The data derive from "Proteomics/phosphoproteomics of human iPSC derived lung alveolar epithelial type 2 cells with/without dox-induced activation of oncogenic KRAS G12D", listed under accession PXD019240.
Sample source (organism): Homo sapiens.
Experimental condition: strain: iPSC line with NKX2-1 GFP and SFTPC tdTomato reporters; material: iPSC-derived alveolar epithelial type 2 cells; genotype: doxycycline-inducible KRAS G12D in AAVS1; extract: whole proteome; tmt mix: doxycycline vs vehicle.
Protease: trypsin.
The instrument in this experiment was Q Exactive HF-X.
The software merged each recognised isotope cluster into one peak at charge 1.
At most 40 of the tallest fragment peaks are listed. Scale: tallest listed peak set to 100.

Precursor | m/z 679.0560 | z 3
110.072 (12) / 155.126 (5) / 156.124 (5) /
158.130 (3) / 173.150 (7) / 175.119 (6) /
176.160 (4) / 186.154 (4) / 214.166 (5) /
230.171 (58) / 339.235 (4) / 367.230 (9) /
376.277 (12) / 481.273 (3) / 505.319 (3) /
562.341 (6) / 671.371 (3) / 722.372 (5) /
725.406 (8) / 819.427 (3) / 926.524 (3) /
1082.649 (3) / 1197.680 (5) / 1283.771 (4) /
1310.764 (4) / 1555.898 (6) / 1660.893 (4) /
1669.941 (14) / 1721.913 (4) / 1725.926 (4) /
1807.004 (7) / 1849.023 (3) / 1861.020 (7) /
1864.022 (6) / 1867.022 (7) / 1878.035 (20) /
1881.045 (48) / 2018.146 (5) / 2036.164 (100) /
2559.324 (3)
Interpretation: (+229.16)-HNGTGGK(+229.16)SIYGEK(+229.16)
Conf.: very high
PTMs: a TMT 6/10/11-plex tag on the N-terminus, a TMT 6/10/11-plex tag on K7 and a TMT 6/10/11-plex tag on K13; Formula: C81[13C]12H150N21[15N]3O26; Measured neutral mass: 2034.146 Da; Order not fixed by the main ion series: G3-S8
Annotation: 110.072 -> Imm-H, 230.171 -> intact tag, 339.235 -> a1+, 367.230 -> b1+, 376.277 -> y1+, 481.273 -> b2+, 505.319 -> y2+, 562.341 -> y3+, 725.406 -> y4+, 1197.680 -> b8+, 1310.764 -> b9+